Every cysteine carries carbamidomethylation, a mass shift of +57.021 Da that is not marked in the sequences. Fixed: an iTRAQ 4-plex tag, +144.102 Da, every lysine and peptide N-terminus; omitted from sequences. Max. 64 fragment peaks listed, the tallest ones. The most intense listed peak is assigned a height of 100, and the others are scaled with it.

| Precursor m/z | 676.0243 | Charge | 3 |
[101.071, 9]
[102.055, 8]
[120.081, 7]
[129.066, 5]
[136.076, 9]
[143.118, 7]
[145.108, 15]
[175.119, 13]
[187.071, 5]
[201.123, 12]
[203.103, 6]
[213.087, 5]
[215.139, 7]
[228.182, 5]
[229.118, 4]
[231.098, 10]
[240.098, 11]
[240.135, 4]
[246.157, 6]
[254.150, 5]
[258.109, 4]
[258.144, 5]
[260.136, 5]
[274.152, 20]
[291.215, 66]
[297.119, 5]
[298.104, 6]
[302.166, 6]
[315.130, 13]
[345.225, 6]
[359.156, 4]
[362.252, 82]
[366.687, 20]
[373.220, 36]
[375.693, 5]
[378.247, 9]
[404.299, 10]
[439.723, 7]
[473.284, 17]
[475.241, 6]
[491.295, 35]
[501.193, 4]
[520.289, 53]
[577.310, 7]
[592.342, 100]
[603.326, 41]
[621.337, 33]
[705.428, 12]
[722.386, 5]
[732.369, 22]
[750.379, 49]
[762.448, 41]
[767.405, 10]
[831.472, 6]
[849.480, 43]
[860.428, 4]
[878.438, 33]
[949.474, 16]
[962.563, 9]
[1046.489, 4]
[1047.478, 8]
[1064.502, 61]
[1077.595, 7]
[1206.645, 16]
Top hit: EVFTEQADLSGITEAK, almost certain
Mods: only the fixed ones | Precursor error: +0.0 ppm | Intensity explained: 86% | Bond coverage: 15 of 15 | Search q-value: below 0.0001 | Species: Mus musculus | Observed mass: 2025.051 Da | Order not shown by the fragments: none
Marked peaks:
[101.071, 9] <imm. Q>
[102.055, 8] <imm. E>
[120.081, 7] <imm. F>
[129.066, 5] <unassigned>
[136.076, 9] <unassigned>
[143.118, 7] <unassigned>
[145.108, 15] <tag ion>
[175.119, 13] <unassigned>
[187.071, 5] <internal-AD>
[201.123, 12] <internal-LS>
[203.103, 6] <internal-TE-CO>
[213.087, 5] <internal-TE-H2O>
[215.139, 7] <internal-IT>
[228.182, 5] <unassigned>
[229.118, 4] <internal-DL>
[231.098, 10] <internal-TE>
[240.098, 11] <internal-EQ-H2O>
[240.135, 4] <internal-LSG-H2O>
[246.157, 6] <a1>
[254.150, 5] <unassigned>
[258.109, 4] <internal-EQ>
[258.144, 5] <internal-LSG>
[260.136, 5] <unassigned>
[274.152, 20] <b1>
[291.215, 66] <y1>
[297.119, 5] <unassigned>
[298.104, 6] <unassigned>
[302.166, 6] <unassigned>
[315.130, 13] <internal-QAD>
[345.225, 6] <a2>
[359.156, 4] <internal-TEQ>
[362.252, 82] <y2>
[366.687, 20] <unassigned>
[373.220, 36] <b2>
[375.693, 5] <unassigned>
[378.247, 9] <unassigned>
[404.299, 10] <unassigned>
[439.723, 7] <unassigned>
[473.284, 17] <y3-H2O>
[475.241, 6] <unassigned>
[491.295, 35] <y3>
[501.193, 4] <unassigned>
[520.289, 53] <b3>
[577.310, 7] <unassigned>
[592.342, 100] <y4>
[603.326, 41] <b4-H2O>
[621.337, 33] <b4>
[705.428, 12] <y5>
[722.386, 5] <a5>
[732.369, 22] <b5-H2O>
[750.379, 49] <b5>
[762.448, 41] <y6>
[767.405, 10] <unassigned>
[831.472, 6] <y7-H2O>
[849.480, 43] <y7>
[860.428, 4] <b6-H2O>
[878.438, 33] <b6>
[949.474, 16] <b7>
[962.563, 9] <y8>
[1046.489, 4] <b8-H2O>
[1047.478, 8] <b8-NH3>
[1064.502, 61] <b8>
[1077.595, 7] <y9>
[1206.645, 16] <unassigned>

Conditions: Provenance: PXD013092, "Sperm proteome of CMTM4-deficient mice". Origin (species): Mus musculus. Sample conditions: material: sperm; itraq mix: Cmtm4 knockout and wild type. Protease for the digest: trypsin. The measurements were made on Q Exactive.